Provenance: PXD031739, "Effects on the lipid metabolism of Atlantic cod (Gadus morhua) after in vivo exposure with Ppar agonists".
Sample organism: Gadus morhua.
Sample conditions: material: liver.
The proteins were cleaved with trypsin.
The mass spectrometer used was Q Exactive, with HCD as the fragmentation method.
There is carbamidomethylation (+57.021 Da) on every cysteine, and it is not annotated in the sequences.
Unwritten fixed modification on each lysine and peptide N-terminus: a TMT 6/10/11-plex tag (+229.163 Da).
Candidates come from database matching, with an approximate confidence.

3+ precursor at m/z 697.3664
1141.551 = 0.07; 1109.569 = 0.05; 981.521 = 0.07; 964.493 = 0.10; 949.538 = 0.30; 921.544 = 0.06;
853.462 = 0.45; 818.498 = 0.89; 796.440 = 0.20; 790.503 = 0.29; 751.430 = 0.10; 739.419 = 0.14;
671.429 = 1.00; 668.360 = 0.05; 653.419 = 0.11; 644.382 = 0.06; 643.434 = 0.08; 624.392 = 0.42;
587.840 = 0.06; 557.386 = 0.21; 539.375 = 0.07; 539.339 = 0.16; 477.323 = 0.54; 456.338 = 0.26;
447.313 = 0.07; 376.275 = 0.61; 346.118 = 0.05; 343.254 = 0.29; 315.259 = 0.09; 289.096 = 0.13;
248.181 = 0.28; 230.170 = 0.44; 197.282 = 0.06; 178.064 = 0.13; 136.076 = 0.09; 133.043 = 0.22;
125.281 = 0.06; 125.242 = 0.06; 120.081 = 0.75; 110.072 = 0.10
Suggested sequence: IITNFMCQGGDFTK
Reliability: firm
Mods: only the fixed ones
Monoisotopic mass: 2089.0742 Da
Share of listed intensity explained: 86%
Protein match: Peptidyl-prolyl cis-trans isomerase (LOC115531931, A0A8C4ZXA3)
Organism: Gadus morhua
Measured neutral mass: 2089.077 Da
Stretches of unproven order: none
Annotation: imm F 120.081, imm C(cam) 133.043, tag ion 230.170, internal CQ 289.096, a1 315.259, b1 343.254, internal CQG 346.118, y1 376.275, b2 456.338, y2 477.323, b3-H2O 539.375, b3 557.386, y3 624.392, a4 643.434, b4-H2O 653.419, b4 671.429, y4 739.419, a5 790.503, y5 796.440, b5 818.498, y6 853.462, a6 921.544, b6 949.538, y7-NH3 964.493, y7 981.521, b7 1109.569, y8 1141.551